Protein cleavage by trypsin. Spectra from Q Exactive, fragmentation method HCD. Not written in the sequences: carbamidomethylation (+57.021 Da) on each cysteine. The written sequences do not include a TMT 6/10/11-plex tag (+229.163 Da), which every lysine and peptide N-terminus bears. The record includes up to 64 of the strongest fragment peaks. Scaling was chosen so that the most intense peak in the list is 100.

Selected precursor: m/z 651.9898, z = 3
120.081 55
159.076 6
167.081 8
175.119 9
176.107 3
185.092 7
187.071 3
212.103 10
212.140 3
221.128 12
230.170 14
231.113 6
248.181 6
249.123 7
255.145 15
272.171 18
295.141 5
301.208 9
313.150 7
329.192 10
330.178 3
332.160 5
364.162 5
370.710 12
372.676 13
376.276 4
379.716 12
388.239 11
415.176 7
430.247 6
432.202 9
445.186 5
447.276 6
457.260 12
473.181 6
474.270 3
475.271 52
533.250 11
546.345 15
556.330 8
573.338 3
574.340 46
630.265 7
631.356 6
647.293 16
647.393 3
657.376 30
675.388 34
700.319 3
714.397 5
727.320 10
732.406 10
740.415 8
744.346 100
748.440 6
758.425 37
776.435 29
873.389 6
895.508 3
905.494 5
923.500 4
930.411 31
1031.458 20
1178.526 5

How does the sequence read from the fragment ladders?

For the precursor at m/z 651.9898 in charge state 3+, the neutral mass is 1952.948 Da.

y ions: C-terminus first, starting mass water plus a proton (19.018):
y1 175.119: +156.101 = R
y2 272.171: +97.052 = P
y3 432.202: +160.031 = C(+57.02)
y4 533.250: +101.048 = T
y5 647.293: +114.043 = N
y6 744.346: +97.053 = P
y7 873.389: +129.043 = E
y8 930.411: +57.022 = G
y9 1031.458: +101.047 = T
y10 1178.526: +147.068 = F
The gap from the last y ion to the whole peptide (MH+) is 775.43, which corresponds to a gap, left open

b series | from N-terminus | start H+ (1.007):
b1 301.208: +300.201 = A with the terminal +229.16
b2 388.239: +87.031 = S
b3 475.271: +87.032 = S
b4 574.340: +99.069 = V
b5 675.388: +101.048 = T
b6 776.435: +101.047 = T
b7 923.500: +147.065 = F

With a calculated mass of 1952.946 Da, ASSVTTFTGEPNTCPR is the matched peptide.

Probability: 99%
Identified fragments:
744.346  y_6
120.081  imm. F
475.271  b_3
574.340  b_4
758.425  b_6-H2O
675.388  b_5
930.411  y_8
657.376  b_5-H2O
776.435  b_6
1031.458  y_9
272.171  y_2
647.293  y_5
255.145  y_2-NH3
546.345  a_4
230.170  tag ion
372.676  y_6++
221.128  int(TF-CO)
457.260  b_3-H2O
388.239  b_2
533.250  y_4
727.320  y_6-NH3
212.103  int(PN)
301.208  b_1
175.119  y_1
432.202  y_3
556.330  b_4-H2O
630.265  y_5-NH3
313.150  int(PNT)
415.176  y_3-NH3
249.123  int(TF)
159.076  int(TG)
473.181  int(PNTC)
447.276  a_3
873.389  y_7
231.113  int(TF-H2O)
748.440  a_6
1178.526  y_10
364.162  y_6-NH3++
295.141  int(PNT-H2O)
905.494  b_7-H2O
923.500  b_7
647.393  a_5
895.508  a_7
187.071  int(GE)